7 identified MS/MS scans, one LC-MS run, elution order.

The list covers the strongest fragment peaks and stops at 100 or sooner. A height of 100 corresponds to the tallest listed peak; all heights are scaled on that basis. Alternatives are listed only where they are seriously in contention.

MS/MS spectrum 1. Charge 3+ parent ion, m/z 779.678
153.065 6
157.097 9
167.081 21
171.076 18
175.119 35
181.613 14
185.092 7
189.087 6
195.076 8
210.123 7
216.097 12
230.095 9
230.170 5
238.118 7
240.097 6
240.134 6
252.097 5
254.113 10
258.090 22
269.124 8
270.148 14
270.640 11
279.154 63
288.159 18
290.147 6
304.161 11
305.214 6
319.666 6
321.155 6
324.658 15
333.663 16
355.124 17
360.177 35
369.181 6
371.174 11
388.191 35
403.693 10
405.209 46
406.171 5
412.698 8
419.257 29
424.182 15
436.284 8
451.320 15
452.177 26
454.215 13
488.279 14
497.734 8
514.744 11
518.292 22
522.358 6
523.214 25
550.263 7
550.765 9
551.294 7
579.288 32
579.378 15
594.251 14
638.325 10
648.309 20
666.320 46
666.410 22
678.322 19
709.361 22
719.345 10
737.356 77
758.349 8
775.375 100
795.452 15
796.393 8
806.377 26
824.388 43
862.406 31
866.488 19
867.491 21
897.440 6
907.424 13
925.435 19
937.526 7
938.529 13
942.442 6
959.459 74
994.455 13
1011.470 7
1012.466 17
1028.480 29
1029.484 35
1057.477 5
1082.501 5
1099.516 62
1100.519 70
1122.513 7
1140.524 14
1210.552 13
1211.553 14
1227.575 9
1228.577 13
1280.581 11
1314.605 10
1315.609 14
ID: (tmtpro)-NC(cam)SASTSQAS(ph)PSPC(cam)ITER, probability 0.99
Molecular formula: C83[13C]7H151N26[15N]2O38PS2; Species: Homo sapiens; Order not fixed by the main ion series: none
Peak assignments: 175.119 y1, 304.161 y2, 405.209 y3, 518.292 y4, 678.322 y5, 775.375 y6, 388.191 y6++, 862.406 y7, 959.459 y8, 419.257 b1, 579.288 b2, 666.320 b3, 737.356 b4, 824.388 b5, 925.435 b6, 1012.466 b7, 1140.524 b8, 1211.553 b9, 758.349 y6-NH3, 1028.480 y9-H3PO4, 514.744 y9-H3PO4++, 1099.516 y10-H3PO4, 550.263 y10-H3PO4++, 1227.575 y11-H3PO4, 1314.605 y12-H3PO4, 648.309 b3-H2O, 719.345 b4-H2O, 806.377 b5-H2O, 907.424 b6-H2O, 994.455 b7-H2O, 1122.513 b8-H2O, 1280.581 b10-H3PO4, 551.294 a2, 638.325 a3, 709.361 a4, 796.393 a5, 897.440 a6, 157.097 int(PS-CO), 167.081 int(PS-H2O), 171.076 int(ST-H2O), 185.092 int(PS), 189.087 int(ST), 216.097 int(SQ), 230.095 int(PC(cam)-CO), 258.090 int(PC(cam)), 371.174 int(PC(cam)I), 305.214 whole tag, 550.765 y10-H3PO4++ iso1, 1029.484 y9-H3PO4 iso1, 1100.519 y10-H3PO4 iso1, 1228.577 y11-H3PO4 iso1, 1315.609 y12-H3PO4 iso1

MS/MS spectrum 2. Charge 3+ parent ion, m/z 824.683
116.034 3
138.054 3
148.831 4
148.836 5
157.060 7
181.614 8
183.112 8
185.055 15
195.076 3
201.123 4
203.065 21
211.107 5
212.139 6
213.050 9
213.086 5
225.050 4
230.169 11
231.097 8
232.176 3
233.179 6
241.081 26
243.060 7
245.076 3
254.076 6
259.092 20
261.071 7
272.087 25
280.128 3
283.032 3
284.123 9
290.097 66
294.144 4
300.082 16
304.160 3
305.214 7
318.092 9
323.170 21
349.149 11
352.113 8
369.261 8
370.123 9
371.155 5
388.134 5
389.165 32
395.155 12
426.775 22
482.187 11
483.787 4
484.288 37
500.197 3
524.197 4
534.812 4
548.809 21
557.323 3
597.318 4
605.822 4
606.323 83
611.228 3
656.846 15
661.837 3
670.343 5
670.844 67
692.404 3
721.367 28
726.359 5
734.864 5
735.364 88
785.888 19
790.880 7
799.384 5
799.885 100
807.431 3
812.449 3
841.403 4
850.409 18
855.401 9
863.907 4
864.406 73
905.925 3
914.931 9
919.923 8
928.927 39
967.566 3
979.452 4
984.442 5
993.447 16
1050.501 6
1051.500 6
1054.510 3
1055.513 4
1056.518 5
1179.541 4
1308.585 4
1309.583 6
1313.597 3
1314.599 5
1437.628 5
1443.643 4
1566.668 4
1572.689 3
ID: (tmtpro)-K(tmtpro)DDEDEEEEEEVS(ph)DS, probability 0.85 or (tmtpro)-K(tmtpro)DDEDEEEEEEVSDS(ph), probability 0.15
Molecular formula: C84[13C]14H153N18[15N]4O49P; Species: Homo sapiens; Order not fixed by the main ion series: V12-S15
Peak assignments (first sequence): 369.261 b1++, 426.775 b2++, 967.566 b3, 484.288 b3++, 548.809 b4++, 606.323 b5++, 670.844 b6++, 735.364 b7++, 799.885 b8++, 864.406 b9++, 928.927 b10++, 993.447 b11++, 203.065 y2-H2O, 290.097 y3-H3PO4, 389.165 y4-H3PO4, 597.318 b5-H2O++, 661.837 b6-H2O++, 726.359 b7-H2O++, 790.880 b8-H2O++, 855.401 b9-H2O++, 919.923 b10-H2O++, 984.442 b11-H2O++, 231.097 int(EE-CO), 241.081 int(EE-H2O), 245.076 int(DE), 259.092 int(EE), 283.032 int(S(ph)D), 370.123 int(EEE-H2O), 388.134 int(EEE), 305.214 whole tag

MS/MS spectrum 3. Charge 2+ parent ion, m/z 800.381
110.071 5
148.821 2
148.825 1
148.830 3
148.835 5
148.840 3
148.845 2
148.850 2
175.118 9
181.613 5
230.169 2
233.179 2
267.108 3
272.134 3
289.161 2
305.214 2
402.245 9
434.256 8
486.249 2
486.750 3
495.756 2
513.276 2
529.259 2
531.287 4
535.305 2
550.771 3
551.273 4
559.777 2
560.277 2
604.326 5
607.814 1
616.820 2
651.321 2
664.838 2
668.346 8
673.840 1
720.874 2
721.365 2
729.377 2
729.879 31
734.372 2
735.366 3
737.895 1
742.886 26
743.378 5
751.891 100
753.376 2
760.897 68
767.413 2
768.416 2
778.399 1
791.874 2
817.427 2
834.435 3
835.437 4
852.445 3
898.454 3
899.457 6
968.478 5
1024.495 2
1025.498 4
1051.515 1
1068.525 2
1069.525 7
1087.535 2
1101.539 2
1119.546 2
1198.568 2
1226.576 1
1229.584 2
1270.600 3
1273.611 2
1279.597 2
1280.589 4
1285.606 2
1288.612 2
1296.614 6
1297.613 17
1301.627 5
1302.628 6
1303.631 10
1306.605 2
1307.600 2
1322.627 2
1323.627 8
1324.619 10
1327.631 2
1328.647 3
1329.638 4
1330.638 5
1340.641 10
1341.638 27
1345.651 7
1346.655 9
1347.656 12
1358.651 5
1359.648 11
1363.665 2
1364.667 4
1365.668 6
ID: (tmtpro)-ETS(ph)MVHELNR, probability 0.85
Molecular formula: C57[13C]7H108N17[15N]2O24PS; Species: Homo sapiens; Order not fixed by the main ion series: none
Peak assignments: 175.118 y1, 289.161 y2, 402.245 y3, 531.287 y4, 668.346 y5, 767.413 y6, 898.454 y7, 434.256 b1, 535.305 b2, 272.134 y2-NH3, 513.276 y4-H2O, 651.321 y5-NH3, 1068.525 y9-H3PO4, 604.326 b3-H3PO4, 735.366 b4-H3PO4, 834.435 b5-H3PO4, 486.249 b6-H3PO4++, 550.771 b7-H3PO4++, 110.071 Imm-H, 305.214 whole tag, 551.273 b7-H3PO4++ iso1

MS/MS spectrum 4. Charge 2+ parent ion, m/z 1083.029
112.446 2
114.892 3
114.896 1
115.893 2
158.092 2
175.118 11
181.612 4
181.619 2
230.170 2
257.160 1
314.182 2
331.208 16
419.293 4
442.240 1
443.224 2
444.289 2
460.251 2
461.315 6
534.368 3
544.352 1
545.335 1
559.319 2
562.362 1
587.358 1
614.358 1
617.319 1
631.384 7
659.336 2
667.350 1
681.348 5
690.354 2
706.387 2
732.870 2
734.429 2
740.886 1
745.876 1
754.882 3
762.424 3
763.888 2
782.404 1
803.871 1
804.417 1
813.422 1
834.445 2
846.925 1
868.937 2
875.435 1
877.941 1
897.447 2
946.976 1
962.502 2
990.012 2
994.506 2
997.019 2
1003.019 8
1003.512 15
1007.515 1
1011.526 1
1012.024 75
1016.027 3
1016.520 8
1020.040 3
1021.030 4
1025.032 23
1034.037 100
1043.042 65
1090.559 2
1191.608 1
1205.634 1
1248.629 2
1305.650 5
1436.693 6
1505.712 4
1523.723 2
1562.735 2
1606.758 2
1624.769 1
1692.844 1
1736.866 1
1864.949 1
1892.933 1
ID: (tmtpro)-RTS(ph)MGGTQQQFVEGVR, probability 0.98
Molecular formula: C81[13C]7H147N26[15N]2O31PS; Species: Homo sapiens; Order not fixed by the main ion series: G14-V15
Peak assignments: 175.118 y1, 331.208 y3, 460.251 y4, 559.319 y5, 706.387 y6, 834.445 y7, 962.502 y8, 1090.559 y9, 1191.608 y10, 1248.629 y11, 1305.650 y12, 1436.693 y13, 461.315 b1, 562.362 b2, 803.871 b11++, 158.092 y1-NH3, 257.160 y2-NH3, 314.182 y3-NH3, 442.240 y4-H2O, 443.224 y4-NH3, 1505.712 y14-H3PO4, 544.352 b2-H2O, 545.335 b2-NH3, 631.384 b3-H3PO4, 762.424 b4-H3PO4, 617.319 b9-H3PO4++, 681.348 b10-H3PO4++, 754.882 b11-H3PO4++, 804.417 b12-H3PO4++, 1736.866 b13-H3PO4, 868.937 b13-H3PO4++, 897.447 b14-H3PO4++, 946.976 b15-H3PO4++, 534.368 a2, 1034.037 p-H3PO4++

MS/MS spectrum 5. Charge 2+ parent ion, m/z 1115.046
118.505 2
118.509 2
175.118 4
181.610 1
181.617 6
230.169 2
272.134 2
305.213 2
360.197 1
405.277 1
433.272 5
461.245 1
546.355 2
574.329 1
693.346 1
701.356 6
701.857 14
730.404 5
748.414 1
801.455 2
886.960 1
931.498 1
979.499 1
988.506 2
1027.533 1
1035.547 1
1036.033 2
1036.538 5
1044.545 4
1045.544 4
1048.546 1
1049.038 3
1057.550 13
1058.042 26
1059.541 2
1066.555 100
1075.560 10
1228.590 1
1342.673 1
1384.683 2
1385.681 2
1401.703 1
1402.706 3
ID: (tmtpro)-QIS(ph)DGEREELNLTANR, probability 0.90
Molecular formula: C82[13C]7H151N26[15N]2O36P; Species: Homo sapiens; Order not fixed by the main ion series: S3-D4, G5-R7, L10-N11, A14-N15
Peak assignments: 175.118 y1, 360.197 y3, 461.245 y4, 574.329 y5, 801.455 y7, 1059.541 y9, 1401.703 y12, 701.356 y12++, 433.272 b1, 546.355 b2, 272.134 y2-NH3, 1384.683 y12-NH3, 730.404 b4-H3PO4, 405.277 a1, 305.213 whole tag, 1385.681 y12-NH3 iso1

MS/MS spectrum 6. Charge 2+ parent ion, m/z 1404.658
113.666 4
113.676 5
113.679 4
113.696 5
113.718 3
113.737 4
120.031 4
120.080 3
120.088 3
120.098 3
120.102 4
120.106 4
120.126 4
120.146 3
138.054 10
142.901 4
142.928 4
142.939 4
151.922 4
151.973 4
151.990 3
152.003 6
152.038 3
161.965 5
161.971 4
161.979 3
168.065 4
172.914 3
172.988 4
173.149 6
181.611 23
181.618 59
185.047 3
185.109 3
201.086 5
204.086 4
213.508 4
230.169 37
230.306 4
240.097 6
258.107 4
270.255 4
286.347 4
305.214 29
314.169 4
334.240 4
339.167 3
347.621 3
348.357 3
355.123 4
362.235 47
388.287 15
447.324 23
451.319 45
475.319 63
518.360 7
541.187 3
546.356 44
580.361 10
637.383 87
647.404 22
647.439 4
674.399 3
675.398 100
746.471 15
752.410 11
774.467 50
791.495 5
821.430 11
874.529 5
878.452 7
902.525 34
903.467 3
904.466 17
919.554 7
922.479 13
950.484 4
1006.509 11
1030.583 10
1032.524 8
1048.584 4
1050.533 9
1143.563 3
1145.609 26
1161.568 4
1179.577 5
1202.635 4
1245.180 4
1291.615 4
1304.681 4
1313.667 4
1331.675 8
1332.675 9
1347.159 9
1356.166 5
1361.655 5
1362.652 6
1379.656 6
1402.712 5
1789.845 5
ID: (tmtpro)-GLAEVQQDGEAEEGATS(ph)DGEK(tmtpro), probability 0.90 or (tmtpro)-GLAEVQQDGEAEEGAT(ph)SDGEK(tmtpro), probability 0.10
Molecular formula: C100[13C]14H185N26[15N]4O49P; Species: Homo sapiens; Order not fixed by the main ion series: E12-S17
Peak assignments (first sequence): 451.319 y1, 580.361 y2, 637.383 y3, 752.410 y4, 362.235 b1, 475.319 b2, 546.356 b3, 675.398 b4, 774.467 b5, 902.525 b6, 1030.583 b7, 1145.609 b8, 1202.635 b9, 1331.675 b10, 1402.712 b11, 821.430 y5-H3PO4, 922.479 y6-H3PO4, 1050.533 y8-H3PO4, 1179.577 y9-H3PO4, 1379.656 y11-H3PO4, 1313.667 b10-H2O, 334.240 a1, 447.324 a2, 518.360 a3, 647.404 a4, 746.471 a5, 874.529 a6, 201.086 int(AE), 240.097 int(GEA-H2O), 258.107 int(GEA), 314.169 int(LAE), 305.214 whole tag, 1332.675 b10 iso1

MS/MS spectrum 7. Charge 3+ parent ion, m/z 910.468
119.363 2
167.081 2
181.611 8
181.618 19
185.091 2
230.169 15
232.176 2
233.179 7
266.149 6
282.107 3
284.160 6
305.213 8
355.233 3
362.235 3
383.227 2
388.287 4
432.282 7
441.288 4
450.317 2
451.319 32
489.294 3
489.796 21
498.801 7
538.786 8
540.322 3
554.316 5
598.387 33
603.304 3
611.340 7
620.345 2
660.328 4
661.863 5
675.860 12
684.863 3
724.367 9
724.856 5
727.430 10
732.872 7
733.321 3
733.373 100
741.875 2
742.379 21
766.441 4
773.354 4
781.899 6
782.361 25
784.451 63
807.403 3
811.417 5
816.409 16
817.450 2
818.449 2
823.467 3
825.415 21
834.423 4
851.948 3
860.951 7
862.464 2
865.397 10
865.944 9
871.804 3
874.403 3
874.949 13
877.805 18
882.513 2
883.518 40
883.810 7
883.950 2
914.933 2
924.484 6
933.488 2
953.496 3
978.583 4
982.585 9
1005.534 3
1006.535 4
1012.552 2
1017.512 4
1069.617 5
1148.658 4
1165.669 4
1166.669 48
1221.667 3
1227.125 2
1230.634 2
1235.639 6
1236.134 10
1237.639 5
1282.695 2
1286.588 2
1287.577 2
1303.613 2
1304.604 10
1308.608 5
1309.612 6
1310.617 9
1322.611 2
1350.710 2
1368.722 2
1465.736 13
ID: (tmtpro)-GK(tmtpro)S(ph)DENEDPSVVGEFK(tmtpro), probability 0.99
Molecular formula: C97[13C]21H189N22[15N]6O42P; Species: Homo sapiens; Order not fixed by the main ion series: K2-D4, E7-D8
Peak assignments: 451.319 y1, 598.387 y2, 727.430 y3, 784.451 y4, 883.518 y5, 982.585 y6, 1069.617 y7, 1166.669 y8, 362.235 b1, 538.786 b4++, 603.304 b5++, 660.328 b6++, 782.361 b8++, 874.403 b10++, 766.441 y4-H2O, 1148.658 y8-H2O, 432.282 b3-H3PO4++, 978.583 b4-H3PO4, 489.796 b4-H3PO4++, 554.316 b5-H3PO4++, 1221.667 b6-H3PO4, 611.340 b6-H3PO4++, 1350.710 b7-H3PO4, 675.860 b7-H3PO4++, 1465.736 b8-H3PO4, 733.373 b8-H3PO4++, 773.354 b8-H2O++, 781.899 b9-H3PO4++, 825.415 b10-H3PO4++, 865.397 b10-H2O++, 874.949 b11-H3PO4++, 914.933 b11-H2O++, 924.484 b12-H3PO4++, 1017.512 b14-H3PO4++, 877.805 p-H3PO4+++, 167.081 int(PS-H2O), 185.091 int(PS), 266.149 int(PSV-H2O), 284.160 int(PSV), 383.227 int(PSVV), 305.213 whole tag

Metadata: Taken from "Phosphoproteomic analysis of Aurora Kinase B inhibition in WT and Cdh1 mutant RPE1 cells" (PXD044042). Species: Homo sapiens. Conditions of this sample: strain: RPE1; material: cells; tmt mix: wild type and Cdh1 mutant, barasertib and untreated. Proteolysis was carried out with trypsin. Instrument: Orbitrap Eclipse; fragmentation: HCD.